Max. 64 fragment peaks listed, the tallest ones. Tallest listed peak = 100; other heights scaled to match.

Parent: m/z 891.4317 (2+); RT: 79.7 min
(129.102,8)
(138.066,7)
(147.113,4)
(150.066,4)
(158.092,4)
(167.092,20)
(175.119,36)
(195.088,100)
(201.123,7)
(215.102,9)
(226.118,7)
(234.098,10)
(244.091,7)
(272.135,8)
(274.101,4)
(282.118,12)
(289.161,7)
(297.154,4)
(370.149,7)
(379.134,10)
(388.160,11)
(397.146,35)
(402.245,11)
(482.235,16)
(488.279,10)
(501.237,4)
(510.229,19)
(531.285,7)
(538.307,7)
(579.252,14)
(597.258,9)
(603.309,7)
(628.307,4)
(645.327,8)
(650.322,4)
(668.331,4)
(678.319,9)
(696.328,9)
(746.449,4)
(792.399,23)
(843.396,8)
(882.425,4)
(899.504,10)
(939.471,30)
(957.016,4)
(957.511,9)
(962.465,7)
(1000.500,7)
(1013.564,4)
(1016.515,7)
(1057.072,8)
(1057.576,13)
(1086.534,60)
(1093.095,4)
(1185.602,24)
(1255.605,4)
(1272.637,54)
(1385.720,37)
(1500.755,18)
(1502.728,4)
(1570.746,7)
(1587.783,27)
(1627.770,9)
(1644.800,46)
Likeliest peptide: HGSDLSVFFFNEINR
ID confidence: 99%
Modifications: none; Monoisotopic mass: 1780.8533 Da; Error: -2.5 ppm; Intensity explained: 79%; Cleavages seen: 14 of 14; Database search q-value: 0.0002; Stretches of unproven order: none
Assignments: 158.092 = y1-NH3, 167.092 = a2, 175.119 = y1, 195.088 = b2, 201.123 = internal LS, 244.091 = internal NE, 272.135 = y2-NH3, 282.118 = b3, 289.161 = y2, 379.134 = b4-H2O, 397.146 = b4, 402.245 = y3, 482.235 = a5, 510.229 = b5, 531.285 = y4, 579.252 = b6-H2O, 597.258 = b6, 628.307 = y5-NH3, 645.327 = y5, 668.331 = a7, 678.319 = b7-H2O, 696.328 = b7, 792.399 = y6, 843.396 = b8, 882.425 = precursor-H2O++, 939.471 = y7, 1086.534 = y8, 1185.602 = y9, 1255.605 = y10-NH3, 1272.637 = y10, 1385.720 = y11, 1500.755 = y12, 1570.746 = y13-NH3, 1587.783 = y13, 1627.770 = y14-NH3, 1644.800 = y14

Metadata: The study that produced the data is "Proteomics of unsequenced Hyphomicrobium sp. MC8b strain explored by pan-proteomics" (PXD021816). Sample species: Hyphomicrobium sp. MC8b. Experimental condition: strain: MC8b; material: cells; medium: mineral minimal medium; time: exponential phase; genome: PRJEB40967. Protein digestion was performed with trypsin. The experiment used Q Exactive HF as its mass spectrometer.